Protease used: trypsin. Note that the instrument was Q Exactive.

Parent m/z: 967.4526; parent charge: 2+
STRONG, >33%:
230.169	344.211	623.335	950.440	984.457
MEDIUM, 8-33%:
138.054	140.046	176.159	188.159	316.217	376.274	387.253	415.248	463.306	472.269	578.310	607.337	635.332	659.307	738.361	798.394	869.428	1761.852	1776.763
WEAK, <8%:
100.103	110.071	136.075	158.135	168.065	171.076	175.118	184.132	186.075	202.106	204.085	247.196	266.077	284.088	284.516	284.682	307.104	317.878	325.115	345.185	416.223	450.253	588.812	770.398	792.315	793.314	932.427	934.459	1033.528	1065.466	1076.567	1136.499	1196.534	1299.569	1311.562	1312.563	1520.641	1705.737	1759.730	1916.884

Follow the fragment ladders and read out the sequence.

For the precursor at m/z 967.4526 in charge state 2+, the neutral mass is 1932.891 Da.

y series from the C-terminal end, starting value H2O + H+ (19.018):
y1 376.274: +357.256 = K(+229.16)
y2 463.306: +87.032 = S
y3 623.335: +160.029 = C(+57.02)
y4 738.361: +115.026 = D
y6 950.440: +212.079 = tentatively D + P, order unknown
y7 1065.466: +115.026 = D
y8 1136.499: +71.033 = A
y9 1299.569: +163.070 = Y
From: last y ion; to: whole peptide (MH+); difference: 634.33 = a gap, left open

b ladder from the N-terminus, baseline proton = 1.007:
b1 344.211: +343.204 = N with the terminal +229.16
b2 415.248: +71.037 = A
b3 472.269: +57.021 = G
b4 635.332: +163.063 = Y
b5 798.394: +163.062 = Y
b6 869.428: +71.034 = A
b7 984.457: +115.029 = D
b9 1196.534: +212.077 = tentatively D + P, order unknown
b10 1311.562: +115.028 = D
MH+ minus water minus the last b ion: 604.33 = a gap, left open

Result: (+229.16)-NAGYYAD[gap 212.077]DC(+57.02)SK(+229.16), incomplete where a mass is shown.

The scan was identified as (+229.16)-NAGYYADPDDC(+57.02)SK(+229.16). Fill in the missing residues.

212.077 = PD (calculated 212.080)
Peptide mass: 1932.893 Da (calculated).

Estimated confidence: 0.99
Peak annotations: y1+ 376.274 | y2+ 463.306 | y3+ 623.335 | y4+ 738.361 | y6+ 950.440 | y7+ 1065.466 | y8+ 1136.499 | y9+ 1299.569 | b1+ 344.211 | b2+ 415.248 | b3+ 472.269 | b4+ 635.332 | b5+ 798.394 | b6+ 869.428 | b7+ 984.457 | b9+ 1196.534 | b10+ 1311.562 | y6-H2O+ 932.427 | a1+ 316.217 | a2+ 387.253 | a4+ 607.337 | a5+ 770.398 | imm Y 136.075 | whole tag 230.169